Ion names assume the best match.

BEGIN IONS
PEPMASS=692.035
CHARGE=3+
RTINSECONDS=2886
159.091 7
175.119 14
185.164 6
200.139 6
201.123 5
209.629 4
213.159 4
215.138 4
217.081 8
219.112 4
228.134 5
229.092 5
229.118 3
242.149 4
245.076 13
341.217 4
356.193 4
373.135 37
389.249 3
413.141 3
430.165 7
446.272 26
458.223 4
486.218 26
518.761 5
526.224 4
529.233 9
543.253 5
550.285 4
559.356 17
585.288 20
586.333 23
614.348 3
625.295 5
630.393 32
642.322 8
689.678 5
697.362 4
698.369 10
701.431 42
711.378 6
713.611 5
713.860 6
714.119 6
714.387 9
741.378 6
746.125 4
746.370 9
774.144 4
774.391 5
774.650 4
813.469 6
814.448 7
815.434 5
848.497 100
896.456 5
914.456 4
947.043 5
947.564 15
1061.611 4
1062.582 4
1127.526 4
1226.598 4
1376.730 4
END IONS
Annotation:
- y1, 175.119
- y3, 389.249
- y4, 446.272
- y5, 559.356
- y6, 630.393
- y7, 701.431
- y8, 848.497
- y9, 947.564
- y10, 1061.611
- y13, 1376.730
- b2, 245.076
- b3, 373.135
- b4, 486.218
- b5, 585.288
- b6, 698.369
- b10, 1127.526
- b11, 1226.598
- a2, 217.081
- a4, 458.223
- internal LV-28, 185.164
- internal IS, 201.123
- internal LV, 213.159
- internal TL, 215.138
- internal FA, 219.112
- internal NN, 229.092
- internal QL, 242.149
- internal QLV, 341.217
- internal SNNN, 430.165
First choice: DEQLVISNNNVFAALGTLR
Assignment confidence: firm
Modified residues: none
Elemental formula: C90H148N26O30
Intensity explained: 67%
Bonds covered: 14 of 18
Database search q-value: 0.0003
Neutral mass: 2073.083 Da
Residues the ladder does not order: D1-E2, S7-N9, T17-L18

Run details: The biological source of the sample is Nicotiana benthamiana. Cleaved with trypsin. Peptides were fragmented with HCD and the spectra were recorded on Q Exactive.